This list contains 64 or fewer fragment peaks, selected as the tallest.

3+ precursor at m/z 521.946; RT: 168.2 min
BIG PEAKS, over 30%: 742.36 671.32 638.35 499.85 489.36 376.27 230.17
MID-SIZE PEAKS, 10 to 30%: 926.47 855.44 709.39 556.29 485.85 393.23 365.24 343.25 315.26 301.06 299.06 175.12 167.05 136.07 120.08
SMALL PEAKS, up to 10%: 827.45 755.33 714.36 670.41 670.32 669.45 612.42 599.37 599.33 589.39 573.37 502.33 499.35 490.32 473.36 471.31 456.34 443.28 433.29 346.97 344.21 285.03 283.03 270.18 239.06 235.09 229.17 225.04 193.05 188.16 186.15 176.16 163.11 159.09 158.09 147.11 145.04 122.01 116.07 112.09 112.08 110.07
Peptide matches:
1) (+229.16)-YYDAIAC(+45.99)LK(+229.16), high, 99%
Formula: C66[13C]8H116N12[15N]2O18S2; Theoretical neutral mass: 1562.8243 Da; Bond coverage: 8 of 8; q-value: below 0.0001; Order taken from the database: none
Peak assignments: 136.07 [Imm-Y], 230.17 [tag ion], 365.24 [a1], 376.27 [y1], 393.23 [b1], 489.36 [y2], 556.29 [b2], 638.35 [y3], 671.32 [b3], 709.39 [y4], 714.36 [a4], 742.36 [b4], 827.45 [a5], 855.44 [b5], 926.47 [b6]

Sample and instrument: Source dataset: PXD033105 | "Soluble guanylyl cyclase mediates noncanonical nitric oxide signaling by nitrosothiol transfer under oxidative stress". The study covers Mus musculus and Rattus norvegicus. The peptides result from digestion with trypsin. Measured on Q Exactive HF.